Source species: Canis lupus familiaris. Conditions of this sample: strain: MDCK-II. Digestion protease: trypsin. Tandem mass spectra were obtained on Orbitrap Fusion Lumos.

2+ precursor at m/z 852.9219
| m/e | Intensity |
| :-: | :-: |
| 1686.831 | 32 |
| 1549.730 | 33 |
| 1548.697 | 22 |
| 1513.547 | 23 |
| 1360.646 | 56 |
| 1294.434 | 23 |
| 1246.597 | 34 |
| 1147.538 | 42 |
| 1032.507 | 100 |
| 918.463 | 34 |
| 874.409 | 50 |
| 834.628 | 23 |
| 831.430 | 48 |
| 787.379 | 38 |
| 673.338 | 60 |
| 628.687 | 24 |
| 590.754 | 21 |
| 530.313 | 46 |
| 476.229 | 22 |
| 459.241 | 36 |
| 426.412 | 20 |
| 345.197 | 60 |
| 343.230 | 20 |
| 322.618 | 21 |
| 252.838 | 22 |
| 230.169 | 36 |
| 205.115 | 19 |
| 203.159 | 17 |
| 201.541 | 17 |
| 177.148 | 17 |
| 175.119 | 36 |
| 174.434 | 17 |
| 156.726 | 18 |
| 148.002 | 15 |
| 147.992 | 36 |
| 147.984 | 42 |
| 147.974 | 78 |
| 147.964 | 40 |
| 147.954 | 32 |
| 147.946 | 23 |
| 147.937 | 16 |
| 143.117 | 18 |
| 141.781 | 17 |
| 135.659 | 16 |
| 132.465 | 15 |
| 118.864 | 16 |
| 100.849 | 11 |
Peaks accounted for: {"175.119": "y1", "230.169": "tag ion", "345.197": "b1", "459.241": "b2", "530.313": "a3", "673.338": "b4", "787.379": "b5", "831.430": "y8", "874.409": "b6", "918.463": "y9", "1032.507": "y10", "1147.538": "y11", "1246.597": "y12", "1360.646": "y13"}
First choice: [TMT6plex]-DNVDNSPSSLSNAR
Match confidence: 99%
Molecular formula: C65[13C]4H114N21[15N]O28 | Share of listed intensity explained: 46% | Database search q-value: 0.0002 | Measured neutral mass: 1703.829 Da